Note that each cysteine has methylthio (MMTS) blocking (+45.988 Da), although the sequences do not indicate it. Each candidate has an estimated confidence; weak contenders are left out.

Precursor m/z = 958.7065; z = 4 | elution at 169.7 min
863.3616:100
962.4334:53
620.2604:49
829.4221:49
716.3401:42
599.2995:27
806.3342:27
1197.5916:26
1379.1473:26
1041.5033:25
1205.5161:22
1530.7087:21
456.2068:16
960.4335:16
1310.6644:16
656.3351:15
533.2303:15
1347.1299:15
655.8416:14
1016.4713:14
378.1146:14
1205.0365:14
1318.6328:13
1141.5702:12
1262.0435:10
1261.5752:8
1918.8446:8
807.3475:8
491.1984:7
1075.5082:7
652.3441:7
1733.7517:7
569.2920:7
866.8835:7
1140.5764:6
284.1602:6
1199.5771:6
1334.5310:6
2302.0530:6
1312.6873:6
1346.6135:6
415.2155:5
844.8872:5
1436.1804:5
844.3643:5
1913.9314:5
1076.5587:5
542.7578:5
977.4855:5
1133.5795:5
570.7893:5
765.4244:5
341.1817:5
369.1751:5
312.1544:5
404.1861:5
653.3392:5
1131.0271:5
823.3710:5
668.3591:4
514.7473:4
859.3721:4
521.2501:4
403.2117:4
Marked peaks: 404.1861 (y(3)), 533.2303 (y(4)), 620.2604 (y(5)), 806.3342 (y(6)), 863.3616 (y(7)), 962.4334 (y(8)), 1075.5082 (y(9)), 1318.6328 (y(11)), 1530.7087 (y(13)), 823.3710 (y(14)++), 866.8835 (y(15)++), 1918.8446 (y(16)), 1016.4713 (y(17)++), 1205.0365 (y(20)++), 1261.5752 (y(21)++), 1346.6135 (y(23)++), 403.2117 (b(3)), 716.3401 (b(6)), 829.4221 (b(7)), 415.2155 (b(7)++), 1041.5033 (b(9)), 521.2501 (b(9)++), 1140.5764 (b(10)), 570.7893 (b(10)++), 1197.5916 (b(11)), 599.2995 (b(11)++), 1310.6644 (b(12)), 655.8416 (b(12)++), 1913.9314 (b(17)), 2302.0530 (b(20)), 1379.1473 (b(24)++), 652.3441 (b(6)-CH4SO), 765.4244 (b(7)-CH4SO), 312.1544 (PDV internal), 341.1817 (PDK internal), 369.1751 (PDVG internal), 378.1146 (LCD internal), 456.2068 (DPDK internal), 491.1984 (LLCD internal), 569.2920 (PDKDI internal), 668.3591 (PDKDIV internal)
Putative peptide: VM(ox)RPTDIPDVGLLCDLLWSDPDKDIVGWSENDR
Confidence: almost certain, 99%
Other candidates: -
Chemical formula: C166H259N43O55S3 | Precursor mass error: +0.4 ppm | Species: Saccharomyces cerevisiae

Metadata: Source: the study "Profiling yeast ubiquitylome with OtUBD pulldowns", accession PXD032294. The biological material was derived from Saccharomyces cerevisiae. Sample conditions: material: whole cell lysate, affinity pulldown eluate; medium: YPD; time: mid-exponential phase. The proteins had been digested by trypsin. Spectra were acquired on Q Exactive.